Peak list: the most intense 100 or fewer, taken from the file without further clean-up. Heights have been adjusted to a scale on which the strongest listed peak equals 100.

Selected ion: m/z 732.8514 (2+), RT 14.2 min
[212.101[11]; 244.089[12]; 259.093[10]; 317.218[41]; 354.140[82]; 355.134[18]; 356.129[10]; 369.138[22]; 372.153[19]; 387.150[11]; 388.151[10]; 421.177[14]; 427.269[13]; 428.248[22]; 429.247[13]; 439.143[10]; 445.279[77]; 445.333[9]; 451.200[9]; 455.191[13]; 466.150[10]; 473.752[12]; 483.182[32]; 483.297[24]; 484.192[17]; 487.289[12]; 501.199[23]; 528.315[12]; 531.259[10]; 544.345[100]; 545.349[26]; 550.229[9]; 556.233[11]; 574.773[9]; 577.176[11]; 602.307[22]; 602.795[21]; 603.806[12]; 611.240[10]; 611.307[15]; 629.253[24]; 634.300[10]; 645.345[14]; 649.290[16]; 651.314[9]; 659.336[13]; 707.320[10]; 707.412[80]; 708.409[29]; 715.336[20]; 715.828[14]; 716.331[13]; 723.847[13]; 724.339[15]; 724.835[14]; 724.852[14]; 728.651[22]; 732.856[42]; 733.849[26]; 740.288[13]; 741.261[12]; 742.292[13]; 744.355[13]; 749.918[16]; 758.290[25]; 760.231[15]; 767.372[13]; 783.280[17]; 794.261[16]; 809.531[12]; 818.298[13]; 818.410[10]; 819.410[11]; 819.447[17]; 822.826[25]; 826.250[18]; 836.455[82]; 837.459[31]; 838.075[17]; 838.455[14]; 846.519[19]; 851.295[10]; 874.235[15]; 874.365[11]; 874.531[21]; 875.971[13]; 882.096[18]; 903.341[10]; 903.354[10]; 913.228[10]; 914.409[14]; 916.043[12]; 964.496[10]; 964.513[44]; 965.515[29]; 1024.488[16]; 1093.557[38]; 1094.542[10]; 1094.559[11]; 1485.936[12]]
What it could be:
- ENQEQEYVQAVK: 0.99
Modifications: none
Molecular formula: C62H97N17O24
Intensity explained: 56%
Backbone bonds with an ion: 8 of 11
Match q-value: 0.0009
From protein: Annexin A1 (Anxa1, P10107)
Residues: 15-26
Protein's organism: Mus musculus
Measured neutral mass: 1463.688 Da
Residues whose order the peaks leave open: E1-N2, A10-K12
Annotation: 544.345 is y5+, 354.140 is b3-H2O+, 836.455 is y7+, 707.412 is y6+, 445.279 is y4+, 964.513 is y8+, 732.856 is precursor++, 317.218 is y3+, 1093.557 is y9+, 483.182 is b4-H2O+, 837.459 is y7+ isotope, 965.515 is y8+ isotope, 708.409 is y6+ isotope, 545.349 is y5+ isotope, 758.290 is b6+, 629.253 is b5+, 501.199 is b4+, 428.248 is y4-NH3+, 602.307 is y10-H2O++, 602.795 is y10-NH3++, 372.153 is b3+, 611.307 is y10++, 724.339 is precursor-NH3++, 421.177 is QEY internal, 838.455 is y7+ 2nd isotope, 724.835 is precursor-NH3++ isotope, 429.247 is y4-NH3+ isotope, 723.847 is precursor-H2O++, 740.288 is b6-H2O+, 659.336 is y11-H2O++, 427.269 is y4-H2O+, 244.089 is b2+, 473.752 is y8-H2O++, 741.261 is b6-NH3+, 1094.559 is y9+ isotope, 387.150 is EQE internal, 903.354 is b7-H2O+, 611.240 is b5-H2O+

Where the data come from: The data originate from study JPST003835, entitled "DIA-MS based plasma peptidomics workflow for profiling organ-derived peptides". The origin of the sample is Mus musculus. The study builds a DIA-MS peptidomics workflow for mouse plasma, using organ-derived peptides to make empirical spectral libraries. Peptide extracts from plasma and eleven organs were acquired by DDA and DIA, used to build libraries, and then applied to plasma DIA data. Sample details: material: plasma; extract: endogenous peptide extract. The peptides were measured without protease digestion. Run on timsTOF HT.